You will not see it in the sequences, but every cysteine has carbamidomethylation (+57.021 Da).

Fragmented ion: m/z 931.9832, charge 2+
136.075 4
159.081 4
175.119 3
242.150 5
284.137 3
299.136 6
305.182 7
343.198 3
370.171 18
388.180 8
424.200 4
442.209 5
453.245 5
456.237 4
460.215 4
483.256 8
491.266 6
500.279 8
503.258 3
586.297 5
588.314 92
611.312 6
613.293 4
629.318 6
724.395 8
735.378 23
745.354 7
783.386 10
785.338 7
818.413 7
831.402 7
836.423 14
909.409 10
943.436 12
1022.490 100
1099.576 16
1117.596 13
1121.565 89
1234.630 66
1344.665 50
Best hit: SATGALQLVGETFPWSAK
Match confidence: near certain, 99%
Alternative assignments: none in contention
Modifications: none | Formula: C85H131N21O26 | Matched intensity: 80% | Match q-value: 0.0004 | Source protein: Thioredoxin domain-containing protein (PPAR00522_LOCUS5317, A0A7S0UQ79) | Position in protein: 600-617
Assignments: [(1022.490, "y9"), (588.314, "y5"), (1121.565, "y10"), (1234.630, "y11"), (1344.665, "y12-H2O"), (735.378, "y6"), (370.171, "b5-H2O"), (836.423, "y7"), (388.180, "b5"), (483.256, "b6-H2O"), (724.395, "b8-H2O"), (305.182, "y3"), (818.413, "y7-H2O"), (629.318, "b7"), (299.136, "b4-H2O"), (491.266, "y4"), (611.312, "b7-H2O"), (442.209, "internal PWSA"), (242.150, "internal LQ"), (343.198, "internal TGAL"), (284.137, "internal PW")]

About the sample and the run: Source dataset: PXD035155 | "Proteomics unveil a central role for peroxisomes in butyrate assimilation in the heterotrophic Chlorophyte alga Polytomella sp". The sample was taken from Polytomella sp. SAG 198.80. Conditions of this sample: strain: SAG 198.80; material: cells; medium: HAP medium with acetate (1 gC/L); time: exponential growth phase. The digesting enzyme was trypsin. Analysis was carried out on Q Exactive HF.